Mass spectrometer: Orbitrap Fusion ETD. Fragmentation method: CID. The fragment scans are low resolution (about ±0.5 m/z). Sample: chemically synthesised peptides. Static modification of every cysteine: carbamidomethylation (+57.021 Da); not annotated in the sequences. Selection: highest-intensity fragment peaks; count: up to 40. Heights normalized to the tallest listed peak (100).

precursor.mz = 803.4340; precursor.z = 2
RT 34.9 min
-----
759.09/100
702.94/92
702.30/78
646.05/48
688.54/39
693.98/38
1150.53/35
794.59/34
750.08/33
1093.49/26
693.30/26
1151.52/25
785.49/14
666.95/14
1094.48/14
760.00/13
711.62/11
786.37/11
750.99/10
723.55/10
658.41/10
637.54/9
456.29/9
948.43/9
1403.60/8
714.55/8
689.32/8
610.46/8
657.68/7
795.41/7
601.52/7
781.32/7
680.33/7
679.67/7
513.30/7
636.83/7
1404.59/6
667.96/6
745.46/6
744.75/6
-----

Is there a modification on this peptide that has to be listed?
No, none.

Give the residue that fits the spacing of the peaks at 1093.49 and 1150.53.
Subtraction gives 57.04, which matches the residue mass of glycine (G) (57.02).

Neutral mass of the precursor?
The neutral mass is 1604.853 Da, from (m/z − 1.00728) × 2.

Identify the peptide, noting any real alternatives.
LASALGPSQEQHAILA (0.99)

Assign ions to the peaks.
781.32 y7 | 1093.49 y10 | 1150.53 y11 | 711.62 y14^2+ | 456.29 b5 | 513.30 b6 | 610.46 b7 | 646.05 b13^2+ | 1403.60 b14 | 759.09 b15^2+ | 680.33 b8-17 | 702.30 b14^2+ or y14-18^2+ | 794.59 precursor-18^2+ | 1094.48 y10 M+1 | 1151.52 y11 M+1

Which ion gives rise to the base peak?
m/z 759.09 is identified as b15^2+, representing the first 15 residues (LASALGPSQEQHAIL), charge 2+.

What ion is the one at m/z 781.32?
mz=781.32; ion=y7; description=the last 7 residues (EQHAILA), charge 1+